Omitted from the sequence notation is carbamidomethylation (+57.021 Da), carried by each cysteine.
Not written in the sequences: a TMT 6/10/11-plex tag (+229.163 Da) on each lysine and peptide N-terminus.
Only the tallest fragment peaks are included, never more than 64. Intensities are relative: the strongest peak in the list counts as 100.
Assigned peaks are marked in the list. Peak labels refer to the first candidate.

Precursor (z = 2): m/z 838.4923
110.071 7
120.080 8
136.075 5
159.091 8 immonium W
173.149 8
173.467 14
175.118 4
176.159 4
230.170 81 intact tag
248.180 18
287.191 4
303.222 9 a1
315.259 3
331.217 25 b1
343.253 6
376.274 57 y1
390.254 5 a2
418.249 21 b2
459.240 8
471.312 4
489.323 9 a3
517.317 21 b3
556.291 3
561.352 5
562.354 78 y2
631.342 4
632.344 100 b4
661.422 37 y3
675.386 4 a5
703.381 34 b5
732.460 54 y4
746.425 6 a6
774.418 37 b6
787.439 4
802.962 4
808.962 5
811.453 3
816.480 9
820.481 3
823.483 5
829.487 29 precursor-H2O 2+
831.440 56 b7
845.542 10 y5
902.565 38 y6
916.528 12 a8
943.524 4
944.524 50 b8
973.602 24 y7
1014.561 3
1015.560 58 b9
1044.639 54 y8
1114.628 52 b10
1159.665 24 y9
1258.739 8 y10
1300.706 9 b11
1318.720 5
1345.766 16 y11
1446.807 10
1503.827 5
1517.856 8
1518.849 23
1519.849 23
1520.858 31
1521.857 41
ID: TSVDAAGIAVWK
ID confidence: 0.99
Mods: only the fixed ones; Molecular formula: C71[13C]8H128N16[15N]2O21; Share of listed intensity explained: 78%; Cleavages seen: 11 of 11; From protein: 3-hydroxyisobutyryl-CoA hydrolase (CTHT_0061360, G0SFA5); Order not fixed by the main ion series: none

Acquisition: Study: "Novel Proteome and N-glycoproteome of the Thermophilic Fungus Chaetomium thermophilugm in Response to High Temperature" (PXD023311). The biological source of the sample is Thermochaetoides thermophila. Conditions of this sample: strain: CGMCC 3.17990; material: mycelium; medium: CCM medium; time: 3 days growth; temperature: 30, 50 and 55 °C mixed in one TMT set; fraction: 13. The proteins were cleaved with trypsin. Note that the data were acquired on Q Exactive Plus with HCD fragmentation.